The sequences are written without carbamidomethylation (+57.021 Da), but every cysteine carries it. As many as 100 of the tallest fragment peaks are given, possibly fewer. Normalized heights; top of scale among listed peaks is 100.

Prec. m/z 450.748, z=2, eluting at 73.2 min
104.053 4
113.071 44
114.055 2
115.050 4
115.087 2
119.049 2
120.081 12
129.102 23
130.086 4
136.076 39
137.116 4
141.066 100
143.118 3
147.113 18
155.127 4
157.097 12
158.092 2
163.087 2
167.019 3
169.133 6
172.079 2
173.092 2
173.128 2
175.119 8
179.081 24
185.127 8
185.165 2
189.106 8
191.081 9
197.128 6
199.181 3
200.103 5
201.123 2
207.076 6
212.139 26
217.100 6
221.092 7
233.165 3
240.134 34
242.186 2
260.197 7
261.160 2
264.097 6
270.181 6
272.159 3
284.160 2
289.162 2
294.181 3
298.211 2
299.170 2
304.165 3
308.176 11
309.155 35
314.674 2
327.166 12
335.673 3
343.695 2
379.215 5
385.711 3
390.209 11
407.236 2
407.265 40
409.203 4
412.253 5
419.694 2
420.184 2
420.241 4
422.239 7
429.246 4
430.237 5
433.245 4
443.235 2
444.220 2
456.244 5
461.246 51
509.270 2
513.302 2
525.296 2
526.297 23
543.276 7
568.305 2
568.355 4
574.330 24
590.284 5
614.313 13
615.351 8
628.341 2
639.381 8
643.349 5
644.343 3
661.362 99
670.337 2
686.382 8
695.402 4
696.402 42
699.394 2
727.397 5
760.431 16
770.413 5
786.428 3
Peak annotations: y1 at 175.119 | y2 at 289.162 | y3 at 390.209 | y4 at 461.246 | y5 at 574.330 | y6 at 661.362 | y7 at 760.431 | b1 at 141.066 | b2 at 240.134 | b3 at 327.166 | y1-17 at 158.092 | y4-18 at 443.235 | y4-17 at 444.220 | y6-18 at 643.349 | b3-18 at 309.155 | b4-18 at 422.239 | a1 at 113.071 | a2 at 212.139 | a3 at 299.170 | int(AT) at 173.092 | int(SI-28) at 173.128 | int(IA) at 185.127 | int(SI) at 201.123 | int(SIA) at 272.159
Candidate peptides:
1. [+43.0058]-PVSIATNR - firm
Modifications: carbamylation on the N-terminus; Explained intensity: 49%; Protein match: Nuclear pore complex protein Nup153 (NUP153, P49790); Order not fixed by the main ion series: none

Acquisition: Sample: Homo sapiens. Proteolysis: trypsin. Ion dissociation was performed by HCD.